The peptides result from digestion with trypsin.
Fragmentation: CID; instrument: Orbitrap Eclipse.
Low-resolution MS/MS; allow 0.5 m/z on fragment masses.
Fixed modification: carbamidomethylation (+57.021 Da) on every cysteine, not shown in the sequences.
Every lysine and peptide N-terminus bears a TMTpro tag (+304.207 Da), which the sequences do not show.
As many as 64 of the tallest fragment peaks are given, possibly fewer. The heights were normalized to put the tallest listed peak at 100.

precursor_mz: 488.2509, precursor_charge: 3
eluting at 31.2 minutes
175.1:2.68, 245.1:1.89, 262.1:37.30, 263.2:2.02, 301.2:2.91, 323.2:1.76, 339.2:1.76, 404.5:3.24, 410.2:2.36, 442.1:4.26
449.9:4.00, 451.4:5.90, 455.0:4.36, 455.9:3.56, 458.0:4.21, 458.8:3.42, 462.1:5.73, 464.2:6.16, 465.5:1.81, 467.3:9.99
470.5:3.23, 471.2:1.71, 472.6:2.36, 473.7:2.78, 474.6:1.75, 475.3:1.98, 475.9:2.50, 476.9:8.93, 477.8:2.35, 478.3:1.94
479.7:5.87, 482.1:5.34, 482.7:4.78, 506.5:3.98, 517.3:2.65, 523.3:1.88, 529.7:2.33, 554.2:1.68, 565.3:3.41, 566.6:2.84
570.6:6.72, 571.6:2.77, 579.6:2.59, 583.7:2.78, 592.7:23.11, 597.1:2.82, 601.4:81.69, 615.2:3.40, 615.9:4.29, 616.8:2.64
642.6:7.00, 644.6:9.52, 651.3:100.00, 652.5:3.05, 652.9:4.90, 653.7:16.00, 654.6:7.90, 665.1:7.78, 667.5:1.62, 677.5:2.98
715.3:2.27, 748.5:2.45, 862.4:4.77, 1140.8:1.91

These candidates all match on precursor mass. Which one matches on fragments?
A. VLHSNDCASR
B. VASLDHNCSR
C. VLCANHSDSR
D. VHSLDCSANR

Choice C (VLCANHSDSR). Ion matches (b and y): 9 for A, 8 for B, 13 for C and 4 for D.

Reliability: confident
Ions assigned: 175.1 = y1, 262.1 = y2, 301.2 = y5 2+, 464.2 = y4, 473.7 = y8 2+, 517.3 = b2, 592.7 = b8-NH3 2+ or b8-H2O 2+, 601.4 = b8 2+ or y5, 644.6 = b9 2+, 677.5 = b3, 715.3 = y6, 748.5 = b4, 862.4 = b5